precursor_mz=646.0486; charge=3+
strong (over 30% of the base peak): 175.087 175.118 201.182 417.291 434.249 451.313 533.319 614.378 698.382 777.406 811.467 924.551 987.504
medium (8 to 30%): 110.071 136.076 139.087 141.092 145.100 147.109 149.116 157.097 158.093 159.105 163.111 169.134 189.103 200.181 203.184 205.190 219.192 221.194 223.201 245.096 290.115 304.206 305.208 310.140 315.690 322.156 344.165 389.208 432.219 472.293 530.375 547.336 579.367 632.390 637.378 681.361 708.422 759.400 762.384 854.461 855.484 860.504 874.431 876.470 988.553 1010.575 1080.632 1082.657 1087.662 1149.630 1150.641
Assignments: 451.313 is y_1, 579.367 is y_3, 434.249 is b_1, 533.319 is b_2, 777.406 is b_4, 876.470 is b_5, 472.293 is y_7-H2O(2+), 759.400 is b_4-H2O, 305.208 is cleaved tag
Match: (itraq8)-EVPM(ox)VVVSPVGAK(itraq8)
ID confidence: 99%
Modifications: an iTRAQ 8-plex tag on the N-terminus, oxidation on M4 and an iTRAQ 8-plex tag on K13 | Molecular formula: C73[13C]14H150N20[15N]2O24S | Theoretical neutral mass: 1935.1324 Da | Error: -4.4 ppm | Intensity explained: 20% | Bond coverage: 6 of 12 | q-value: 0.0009 | Order not fixed by the main ion series: P3-M4, V6-V10, G11-A12

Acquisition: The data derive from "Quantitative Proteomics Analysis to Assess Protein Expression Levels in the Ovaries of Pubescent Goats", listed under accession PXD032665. This sample is of Capra hircus origin. Conditions of this sample: strain: Anhui white goat; material: ovary; itraq mix: prepubertal and pubertal ovaries. The proteins had been digested by trypsin. The data come from Q Exactive HF.